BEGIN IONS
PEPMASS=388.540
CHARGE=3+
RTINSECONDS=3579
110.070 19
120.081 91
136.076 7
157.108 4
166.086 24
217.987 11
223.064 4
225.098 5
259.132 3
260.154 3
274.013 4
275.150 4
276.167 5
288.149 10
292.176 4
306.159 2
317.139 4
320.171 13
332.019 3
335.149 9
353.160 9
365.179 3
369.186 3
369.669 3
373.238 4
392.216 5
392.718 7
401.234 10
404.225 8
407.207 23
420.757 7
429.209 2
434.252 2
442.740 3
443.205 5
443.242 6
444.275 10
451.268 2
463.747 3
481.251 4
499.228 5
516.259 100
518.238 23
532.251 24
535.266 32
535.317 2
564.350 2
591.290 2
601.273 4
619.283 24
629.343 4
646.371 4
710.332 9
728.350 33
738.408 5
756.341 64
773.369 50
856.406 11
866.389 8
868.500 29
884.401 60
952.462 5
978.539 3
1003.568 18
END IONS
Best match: RMIDIQTRM - very high
Mods: none
Molecular formula: C47H86N16O14S2
Calculated monoisotopic mass: 1162.5951 Da
Cleavages seen: 6 of 8
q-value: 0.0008
Protein: 18S rRNA (guanine-N(7))-methyltransferase (BUD23, O43709)
Position in protein: 31-39
Species: Homo sapiens
Ion assignments:
b4	516.259
y4	535.266
y4-17	518.238
y3	407.207
b2	288.149
b3	401.234
b4-17	499.228
a3	373.238
b5	629.343
y4-18^2	259.132
a2	260.154
y2	306.159
Apparently also in the isolation window: RYPDSHQLF (3+), giving y1 166.086, b2 320.171, b4 532.251, b5 619.283, b6 756.341, b7 884.401

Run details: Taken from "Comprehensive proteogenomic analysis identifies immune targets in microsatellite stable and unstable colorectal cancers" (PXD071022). Sample origin: Homo sapiens. Recorded for this sample: material: primary tumor tissue (colon); clinical group: mucinous adenocarcinoma; extract: HLA class I peptides (W6/32 immunoprecipitation). No enzymatic digestion preceded the measurement of these peptides. Instrument of acquisition: Orbitrap Ascend.